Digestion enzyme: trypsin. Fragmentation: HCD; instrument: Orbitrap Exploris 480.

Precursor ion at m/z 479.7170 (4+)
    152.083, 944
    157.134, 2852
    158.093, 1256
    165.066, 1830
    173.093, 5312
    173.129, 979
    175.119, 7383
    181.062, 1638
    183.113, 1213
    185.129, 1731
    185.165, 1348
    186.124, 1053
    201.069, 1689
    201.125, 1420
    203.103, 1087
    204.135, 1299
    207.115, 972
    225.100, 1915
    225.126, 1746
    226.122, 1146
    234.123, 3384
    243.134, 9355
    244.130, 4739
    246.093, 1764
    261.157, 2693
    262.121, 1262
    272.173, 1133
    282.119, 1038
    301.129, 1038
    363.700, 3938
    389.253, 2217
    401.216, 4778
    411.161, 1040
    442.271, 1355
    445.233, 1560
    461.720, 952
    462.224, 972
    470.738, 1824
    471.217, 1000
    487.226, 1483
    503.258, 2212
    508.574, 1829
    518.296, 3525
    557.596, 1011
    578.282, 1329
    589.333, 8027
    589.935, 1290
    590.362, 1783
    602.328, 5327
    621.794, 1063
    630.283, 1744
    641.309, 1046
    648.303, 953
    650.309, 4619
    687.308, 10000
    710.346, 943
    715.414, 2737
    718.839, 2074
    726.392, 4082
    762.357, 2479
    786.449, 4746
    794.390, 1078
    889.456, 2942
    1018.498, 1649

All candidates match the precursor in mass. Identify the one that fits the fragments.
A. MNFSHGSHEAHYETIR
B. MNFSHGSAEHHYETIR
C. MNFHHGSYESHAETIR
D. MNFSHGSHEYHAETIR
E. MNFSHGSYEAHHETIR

Answer: D

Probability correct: 0.99
Fragment ions: 158.093 y1-NH3; 175.119 y1; 186.124 y3-H2O 2+; 246.093 b2; 282.119 int. SHG; 363.700 y6 2+; 389.253 y3; 411.161 int. GSHE; 445.233 y7 2+; 508.574 y13 3+; 518.296 y4; 557.596 y14 3+; 578.282 y9 2+; 589.333 y5; 621.794 y10 2+; 641.309 y11-H2O 2+; 650.309 y11 2+; 718.839 y12 2+; 726.392 y6; 762.357 y13 2+; 889.456 y7; 1018.498 y8
Further peaks fit a co-eluting peptide: TAAIVQEAR (2+), giving 173.093 b2; 244.130 b3; 503.258 y4; 602.328 y5; 715.414 y6; 786.449 y7